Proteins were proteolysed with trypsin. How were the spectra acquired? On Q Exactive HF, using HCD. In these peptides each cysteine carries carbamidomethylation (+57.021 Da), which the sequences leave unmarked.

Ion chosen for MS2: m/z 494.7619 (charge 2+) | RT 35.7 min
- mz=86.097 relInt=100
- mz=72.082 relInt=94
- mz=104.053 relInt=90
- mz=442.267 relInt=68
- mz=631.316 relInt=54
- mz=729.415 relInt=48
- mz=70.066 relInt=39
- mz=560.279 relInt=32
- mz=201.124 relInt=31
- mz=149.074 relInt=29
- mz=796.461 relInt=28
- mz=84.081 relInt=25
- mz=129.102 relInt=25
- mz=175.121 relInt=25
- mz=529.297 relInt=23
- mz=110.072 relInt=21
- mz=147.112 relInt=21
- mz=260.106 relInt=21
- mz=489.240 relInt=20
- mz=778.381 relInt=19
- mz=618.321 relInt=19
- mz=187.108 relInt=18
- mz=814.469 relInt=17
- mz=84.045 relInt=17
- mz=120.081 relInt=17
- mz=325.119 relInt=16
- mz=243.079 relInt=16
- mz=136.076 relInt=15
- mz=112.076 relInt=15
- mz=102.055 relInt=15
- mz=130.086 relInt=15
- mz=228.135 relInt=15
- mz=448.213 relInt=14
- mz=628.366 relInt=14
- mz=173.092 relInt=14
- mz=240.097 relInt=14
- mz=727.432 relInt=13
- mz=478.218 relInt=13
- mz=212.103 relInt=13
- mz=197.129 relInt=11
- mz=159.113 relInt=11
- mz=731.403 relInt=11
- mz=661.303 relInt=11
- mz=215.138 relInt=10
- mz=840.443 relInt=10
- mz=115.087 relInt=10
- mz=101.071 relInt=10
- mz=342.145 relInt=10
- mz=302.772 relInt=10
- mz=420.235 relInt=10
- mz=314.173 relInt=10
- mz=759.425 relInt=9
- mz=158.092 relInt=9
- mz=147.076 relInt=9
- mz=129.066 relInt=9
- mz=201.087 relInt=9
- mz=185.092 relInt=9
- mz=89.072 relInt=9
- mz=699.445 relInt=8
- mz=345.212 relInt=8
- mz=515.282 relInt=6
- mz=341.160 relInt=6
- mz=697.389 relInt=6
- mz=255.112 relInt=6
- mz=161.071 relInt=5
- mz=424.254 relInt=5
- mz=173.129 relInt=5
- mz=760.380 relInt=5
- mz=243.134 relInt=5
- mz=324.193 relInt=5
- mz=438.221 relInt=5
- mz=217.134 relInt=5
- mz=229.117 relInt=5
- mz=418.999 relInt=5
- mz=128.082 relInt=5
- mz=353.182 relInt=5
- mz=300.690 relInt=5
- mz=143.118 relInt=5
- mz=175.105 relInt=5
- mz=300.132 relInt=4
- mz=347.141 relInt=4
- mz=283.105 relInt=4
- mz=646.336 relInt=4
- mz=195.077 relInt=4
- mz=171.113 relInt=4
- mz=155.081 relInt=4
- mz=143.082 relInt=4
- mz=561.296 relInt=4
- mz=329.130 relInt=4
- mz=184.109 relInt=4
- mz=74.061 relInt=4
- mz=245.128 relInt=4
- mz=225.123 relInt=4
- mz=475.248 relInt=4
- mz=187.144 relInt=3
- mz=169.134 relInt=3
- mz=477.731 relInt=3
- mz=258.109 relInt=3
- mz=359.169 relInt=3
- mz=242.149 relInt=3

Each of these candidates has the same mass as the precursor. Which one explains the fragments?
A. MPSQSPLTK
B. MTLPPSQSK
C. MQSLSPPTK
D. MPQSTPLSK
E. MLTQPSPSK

Option: C; peptide: MQSLSPPTK.

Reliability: 99%
Annotated peaks:
86.097: Imm-L/I
104.053: Imm-M
442.267: y4
729.415: y7
70.066: Imm-P
84.081: Imm-K-NH3
129.102: y1-H2O
529.297: y5
147.112: y1
260.106: b2
84.045: Imm-Q-NH3
243.079: b2-NH3
130.086: y1-NH3
840.443: y8-NH3
101.071: Imm-Q
420.235: y8-H2O++
345.212: y3
424.254: y4-H2O
347.141: b3
329.130: b3-H2O
74.061: Imm-T